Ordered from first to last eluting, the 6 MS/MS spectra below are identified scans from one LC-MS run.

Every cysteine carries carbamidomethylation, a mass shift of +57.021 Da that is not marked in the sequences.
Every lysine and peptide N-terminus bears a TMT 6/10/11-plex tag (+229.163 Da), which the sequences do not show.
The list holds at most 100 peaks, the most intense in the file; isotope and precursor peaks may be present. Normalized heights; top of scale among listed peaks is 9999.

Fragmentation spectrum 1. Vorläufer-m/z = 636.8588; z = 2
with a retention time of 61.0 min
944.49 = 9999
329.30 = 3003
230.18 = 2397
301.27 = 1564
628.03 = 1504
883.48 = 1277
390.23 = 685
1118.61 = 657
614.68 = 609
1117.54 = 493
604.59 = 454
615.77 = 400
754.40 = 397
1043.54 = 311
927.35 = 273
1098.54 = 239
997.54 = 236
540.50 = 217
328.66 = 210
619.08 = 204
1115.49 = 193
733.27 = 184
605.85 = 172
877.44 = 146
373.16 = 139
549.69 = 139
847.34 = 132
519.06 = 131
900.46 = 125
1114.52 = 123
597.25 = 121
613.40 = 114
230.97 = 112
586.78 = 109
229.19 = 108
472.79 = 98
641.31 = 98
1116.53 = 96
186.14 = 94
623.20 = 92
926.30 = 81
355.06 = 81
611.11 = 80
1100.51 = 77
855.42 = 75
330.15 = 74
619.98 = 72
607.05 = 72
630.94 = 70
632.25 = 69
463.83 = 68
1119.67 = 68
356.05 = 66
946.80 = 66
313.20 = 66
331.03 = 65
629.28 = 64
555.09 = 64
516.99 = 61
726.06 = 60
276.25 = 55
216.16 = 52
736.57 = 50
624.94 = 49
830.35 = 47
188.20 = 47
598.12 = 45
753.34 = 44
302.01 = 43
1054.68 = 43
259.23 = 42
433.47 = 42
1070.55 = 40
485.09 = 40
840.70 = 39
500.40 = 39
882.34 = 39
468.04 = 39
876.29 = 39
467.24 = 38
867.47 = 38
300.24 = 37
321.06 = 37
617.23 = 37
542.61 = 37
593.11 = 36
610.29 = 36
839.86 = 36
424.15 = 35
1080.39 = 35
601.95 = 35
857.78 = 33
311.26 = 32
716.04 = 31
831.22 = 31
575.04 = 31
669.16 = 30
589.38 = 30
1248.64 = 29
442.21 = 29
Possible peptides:
- VPNTLENTR, 0.99
Peak assignments: 301.27 [a1] | 329.30 [b1] | 390.23 [y3] | 540.50 [b3] | 628.03 [p-H2O^2+] | 754.40 [b5] | 883.48 [b6] | 927.35 [y8-NH3] | 944.49 [y8] | 997.54 [b7] | 1098.54 [b8]

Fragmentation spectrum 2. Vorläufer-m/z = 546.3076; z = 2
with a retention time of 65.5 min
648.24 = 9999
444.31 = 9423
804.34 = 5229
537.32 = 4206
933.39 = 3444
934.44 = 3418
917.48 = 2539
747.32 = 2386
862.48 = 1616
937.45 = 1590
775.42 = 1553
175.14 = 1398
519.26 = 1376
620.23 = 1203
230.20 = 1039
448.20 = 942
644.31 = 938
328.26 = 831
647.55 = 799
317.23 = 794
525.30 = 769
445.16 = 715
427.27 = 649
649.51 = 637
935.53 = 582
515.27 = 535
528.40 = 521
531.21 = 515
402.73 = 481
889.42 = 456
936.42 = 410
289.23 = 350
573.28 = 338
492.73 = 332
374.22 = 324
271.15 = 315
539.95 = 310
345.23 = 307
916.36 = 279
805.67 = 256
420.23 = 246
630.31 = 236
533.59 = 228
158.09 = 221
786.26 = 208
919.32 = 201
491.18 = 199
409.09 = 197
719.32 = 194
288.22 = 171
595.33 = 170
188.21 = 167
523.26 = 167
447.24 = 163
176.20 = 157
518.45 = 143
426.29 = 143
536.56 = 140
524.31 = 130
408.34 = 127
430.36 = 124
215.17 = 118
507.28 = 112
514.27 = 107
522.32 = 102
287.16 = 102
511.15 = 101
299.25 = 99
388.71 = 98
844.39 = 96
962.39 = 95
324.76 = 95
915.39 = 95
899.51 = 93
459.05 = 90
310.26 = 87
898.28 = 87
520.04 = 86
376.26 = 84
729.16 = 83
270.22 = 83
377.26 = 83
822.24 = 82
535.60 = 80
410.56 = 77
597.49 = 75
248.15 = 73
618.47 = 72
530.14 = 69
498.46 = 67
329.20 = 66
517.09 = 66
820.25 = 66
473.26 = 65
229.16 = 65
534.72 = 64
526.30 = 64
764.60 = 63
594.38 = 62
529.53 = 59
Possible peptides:
- SMAEVGIR, 0.99
Peak assignments: 158.09 [y1-NH3] | 175.14 [y1] | 271.15 [y2-NH3] | 289.23 [a1] | 317.23 [b1] | 328.26 [y3-NH3] | 345.23 [y3] | 420.23 [a2] | 427.27 [y4-NH3] | 444.31 [y4] | 445.16 [y4 13C] | 448.20 [b2] | 519.26 [b3] | 537.32 [p-H2O^2+] | 573.28 [y5] | 620.23 [a4] | 630.31 [b4-H2O] | 644.31 [y6] | 648.24 [b4] | 747.32 [b5] | 775.42 [y7] | 804.34 [b6] | 917.48 [b7]

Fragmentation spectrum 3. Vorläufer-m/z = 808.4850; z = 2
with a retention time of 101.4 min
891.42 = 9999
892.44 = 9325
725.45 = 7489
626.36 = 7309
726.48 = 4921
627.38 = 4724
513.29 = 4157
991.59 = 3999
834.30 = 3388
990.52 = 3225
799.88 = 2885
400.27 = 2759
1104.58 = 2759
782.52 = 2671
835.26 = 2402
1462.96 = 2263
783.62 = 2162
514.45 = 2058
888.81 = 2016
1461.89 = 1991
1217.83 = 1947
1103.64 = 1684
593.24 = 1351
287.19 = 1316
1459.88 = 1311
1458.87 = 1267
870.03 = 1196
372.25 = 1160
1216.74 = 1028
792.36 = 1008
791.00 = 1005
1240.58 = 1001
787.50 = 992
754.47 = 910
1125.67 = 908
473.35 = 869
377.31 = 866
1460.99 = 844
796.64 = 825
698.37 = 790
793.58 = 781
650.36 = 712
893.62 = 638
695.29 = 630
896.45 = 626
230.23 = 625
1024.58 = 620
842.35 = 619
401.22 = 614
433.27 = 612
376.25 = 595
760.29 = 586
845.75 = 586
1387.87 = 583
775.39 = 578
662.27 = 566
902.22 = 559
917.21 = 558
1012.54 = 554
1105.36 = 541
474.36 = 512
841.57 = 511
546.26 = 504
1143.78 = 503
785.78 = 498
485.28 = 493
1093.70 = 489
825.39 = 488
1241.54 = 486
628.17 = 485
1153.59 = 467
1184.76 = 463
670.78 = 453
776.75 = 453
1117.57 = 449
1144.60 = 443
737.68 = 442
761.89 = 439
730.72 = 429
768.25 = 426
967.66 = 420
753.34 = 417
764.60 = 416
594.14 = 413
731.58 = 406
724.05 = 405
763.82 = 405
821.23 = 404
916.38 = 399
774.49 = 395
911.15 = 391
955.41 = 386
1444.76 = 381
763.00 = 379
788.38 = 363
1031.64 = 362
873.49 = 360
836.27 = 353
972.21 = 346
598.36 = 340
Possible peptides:
- GILLVGPSGCGK, 0.99
Peak assignments: 287.19 [b1] | 372.25 [a2] | 376.25 [y1] | 400.27 [b2] | 401.22 [b2 13C] | 433.27 [y2] | 485.28 [a3] | 513.29 [b3] | 593.24 [y3] | 594.14 [y3 13C] | 598.36 [a4] | 626.36 [b4] | 650.36 [y4] | 725.45 [b5] | 754.47 [a6] | 782.52 [b6] | 834.30 [y6] | 873.49 [y7-H2O] | 891.42 [y7] | 990.52 [y8] | 1103.64 [y9] | 1216.74 [y10] | 1240.58 [b11] | 1241.54 [b11 13C]

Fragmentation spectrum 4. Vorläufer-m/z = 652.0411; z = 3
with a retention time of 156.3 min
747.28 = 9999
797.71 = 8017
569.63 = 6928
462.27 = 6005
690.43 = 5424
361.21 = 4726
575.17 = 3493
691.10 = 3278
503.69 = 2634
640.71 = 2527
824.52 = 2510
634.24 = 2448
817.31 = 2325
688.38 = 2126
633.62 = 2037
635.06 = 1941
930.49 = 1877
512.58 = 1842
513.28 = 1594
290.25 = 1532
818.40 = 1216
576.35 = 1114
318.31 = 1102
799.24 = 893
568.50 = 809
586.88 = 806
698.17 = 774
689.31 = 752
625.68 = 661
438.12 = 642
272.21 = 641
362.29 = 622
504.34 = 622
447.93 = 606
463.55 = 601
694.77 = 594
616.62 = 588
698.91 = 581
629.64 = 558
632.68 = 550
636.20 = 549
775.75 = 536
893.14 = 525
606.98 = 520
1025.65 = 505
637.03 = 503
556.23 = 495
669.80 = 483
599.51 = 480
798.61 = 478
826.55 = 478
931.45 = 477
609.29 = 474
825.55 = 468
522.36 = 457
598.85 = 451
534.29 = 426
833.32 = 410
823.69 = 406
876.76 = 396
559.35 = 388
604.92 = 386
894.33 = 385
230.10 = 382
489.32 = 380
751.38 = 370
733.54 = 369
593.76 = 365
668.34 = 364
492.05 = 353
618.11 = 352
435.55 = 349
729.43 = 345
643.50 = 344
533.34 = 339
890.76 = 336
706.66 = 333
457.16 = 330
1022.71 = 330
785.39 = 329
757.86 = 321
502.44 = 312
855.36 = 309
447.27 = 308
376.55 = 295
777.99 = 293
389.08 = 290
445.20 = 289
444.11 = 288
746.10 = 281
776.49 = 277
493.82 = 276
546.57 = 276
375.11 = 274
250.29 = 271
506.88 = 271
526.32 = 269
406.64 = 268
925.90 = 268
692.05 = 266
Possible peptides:
- EPLPASSLLEIITADR, 0.99
Peak assignments: 290.25 [y2] | 361.21 [y3] | 362.29 [y3 13C] | 462.27 [y4] | 513.28 [b8^2+ or y9-H2O^2+] | 569.63 [b9^2+] | 575.17 [y5] | 576.35 [y5 13C] | 634.24 [b10^2+] | 688.38 [y6] | 689.31 [y6 13C] | 690.43 [b11^2+] | 747.28 [b12^2+] | 797.71 [b13^2+] | 817.31 [y7] | 818.40 [y7 13C] | 824.52 [b6] | 825.55 [b6 13C] | 930.49 [y8] | 931.45 [y8 13C]

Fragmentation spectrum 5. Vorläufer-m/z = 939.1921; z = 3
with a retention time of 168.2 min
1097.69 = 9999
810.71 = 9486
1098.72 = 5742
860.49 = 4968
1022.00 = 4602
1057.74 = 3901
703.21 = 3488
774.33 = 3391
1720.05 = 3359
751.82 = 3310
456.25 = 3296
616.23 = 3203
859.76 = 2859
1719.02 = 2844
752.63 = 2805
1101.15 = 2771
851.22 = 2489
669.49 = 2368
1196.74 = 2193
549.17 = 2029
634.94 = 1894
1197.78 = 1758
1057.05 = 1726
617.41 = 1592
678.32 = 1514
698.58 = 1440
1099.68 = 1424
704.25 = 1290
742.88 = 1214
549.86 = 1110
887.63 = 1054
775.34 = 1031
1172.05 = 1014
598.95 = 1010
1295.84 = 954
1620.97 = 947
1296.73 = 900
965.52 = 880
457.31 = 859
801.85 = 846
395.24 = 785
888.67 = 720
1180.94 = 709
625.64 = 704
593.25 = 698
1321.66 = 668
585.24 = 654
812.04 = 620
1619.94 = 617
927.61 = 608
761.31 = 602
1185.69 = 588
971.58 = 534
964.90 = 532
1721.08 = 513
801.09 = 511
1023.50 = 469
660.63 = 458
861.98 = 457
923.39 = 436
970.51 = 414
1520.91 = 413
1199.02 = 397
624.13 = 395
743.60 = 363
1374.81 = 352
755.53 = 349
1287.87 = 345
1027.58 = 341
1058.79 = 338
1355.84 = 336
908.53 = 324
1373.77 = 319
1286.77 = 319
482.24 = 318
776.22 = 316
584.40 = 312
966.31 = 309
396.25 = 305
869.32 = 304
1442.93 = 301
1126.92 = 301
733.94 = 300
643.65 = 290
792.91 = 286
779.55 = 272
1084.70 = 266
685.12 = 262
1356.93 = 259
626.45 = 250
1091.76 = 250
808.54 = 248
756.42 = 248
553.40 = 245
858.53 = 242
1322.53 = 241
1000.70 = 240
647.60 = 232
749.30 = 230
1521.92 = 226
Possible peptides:
- LLEIGGGTGGTTSFVVPLLASCPALR, 0.99
Peak assignments: 456.25 [y4 or b2] | 549.17 [y10^2+] | 585.24 [b3] | 598.95 [y11^2+] | 616.23 [y5] | 617.41 [y5 13C] | 678.32 [b13-H2O^2+] | 698.58 [b4] | 703.21 [y6] | 704.25 [y6 13C] | 751.82 [b14-H2O^2+] | 755.53 [b5] | 774.33 [y7] | 775.34 [y7 13C] | 801.85 [b15-H2O^2+ or b15-NH3^2+] | 810.71 [b15^2+] | 859.76 [b16^2+] | 887.63 [y8] | 888.67 [y8 13C] | 908.53 [b17^2+] | 923.39 [y18^2+] | 970.51 [b8] | 1000.70 [y9] | 1022.00 [b19^2+] | 1027.58 [b9] | 1057.05 [b20^2+] | 1084.70 [b10] | 1097.69 [y10] | 1098.72 [y10 13C] | 1185.69 [b11] | 1196.74 [y11] | 1197.78 [y11 13C] | 1286.77 [b12] | 1295.84 [y12] | 1296.73 [y12 13C] | 1373.77 [b13] | 1442.93 [y13] | 1520.91 [b14] | 1521.92 [b14 13C] | 1619.94 [b15] | 1719.02 [b16] | 1720.05 [b16 13C]

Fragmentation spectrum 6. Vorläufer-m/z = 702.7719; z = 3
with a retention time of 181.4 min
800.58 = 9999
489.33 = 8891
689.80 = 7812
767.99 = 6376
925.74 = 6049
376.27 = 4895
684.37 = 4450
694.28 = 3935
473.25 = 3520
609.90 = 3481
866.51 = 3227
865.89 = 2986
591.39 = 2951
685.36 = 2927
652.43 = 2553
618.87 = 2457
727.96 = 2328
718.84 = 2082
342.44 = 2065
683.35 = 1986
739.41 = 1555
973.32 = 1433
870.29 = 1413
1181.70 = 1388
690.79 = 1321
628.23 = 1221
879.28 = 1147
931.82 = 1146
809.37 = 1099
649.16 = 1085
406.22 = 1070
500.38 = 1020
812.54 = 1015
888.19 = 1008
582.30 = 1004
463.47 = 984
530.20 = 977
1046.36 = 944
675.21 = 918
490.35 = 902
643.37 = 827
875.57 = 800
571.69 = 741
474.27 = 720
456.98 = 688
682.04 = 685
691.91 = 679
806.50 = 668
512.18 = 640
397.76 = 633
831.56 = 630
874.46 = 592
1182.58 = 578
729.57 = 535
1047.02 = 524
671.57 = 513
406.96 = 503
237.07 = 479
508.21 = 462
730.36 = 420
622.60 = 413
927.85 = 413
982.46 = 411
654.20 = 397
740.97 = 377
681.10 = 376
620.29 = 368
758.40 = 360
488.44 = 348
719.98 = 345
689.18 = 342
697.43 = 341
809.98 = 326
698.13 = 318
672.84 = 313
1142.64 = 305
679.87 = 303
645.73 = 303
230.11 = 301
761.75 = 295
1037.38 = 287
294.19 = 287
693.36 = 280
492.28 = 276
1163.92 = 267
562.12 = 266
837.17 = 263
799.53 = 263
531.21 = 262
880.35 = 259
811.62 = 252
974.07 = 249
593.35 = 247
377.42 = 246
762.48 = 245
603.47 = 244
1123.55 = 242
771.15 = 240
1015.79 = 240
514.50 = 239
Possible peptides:
- VLLVSAIPTLMSYIK, 0.99
Peak assignments: 376.27 [y1] | 377.42 [y1 13C] | 463.47 [b7^2+] | 489.33 [y2] | 490.35 [y2 13C] | 582.30 [y8-H2O^2+] | 591.39 [y8^2+] | 609.90 [b10-H2O^2+] | 618.87 [b10^2+] | 652.43 [y3] | 683.35 [y10^2+] | 684.37 [b11^2+] | 727.96 [b12^2+] | 739.41 [y4] | 800.58 [b13-H2O^2+] | 809.37 [b13^2+] | 812.54 [b6] | 866.51 [b14^2+] | 925.74 [b7] | 1181.70 [y8] | 1182.58 [y8 13C]

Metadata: Species: Paratrimastix pyriformis. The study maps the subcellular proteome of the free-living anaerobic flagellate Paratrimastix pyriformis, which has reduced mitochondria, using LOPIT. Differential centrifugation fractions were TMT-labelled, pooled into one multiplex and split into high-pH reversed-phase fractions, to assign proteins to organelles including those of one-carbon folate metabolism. Conditions of this sample: material: cells; tmt channels: differential centrifugation subcellular fractions (LOPIT). Digest: trypsin. Setup: Orbitrap Fusion, CID. Fragment masses are of low resolution, good to about 0.5 m/z.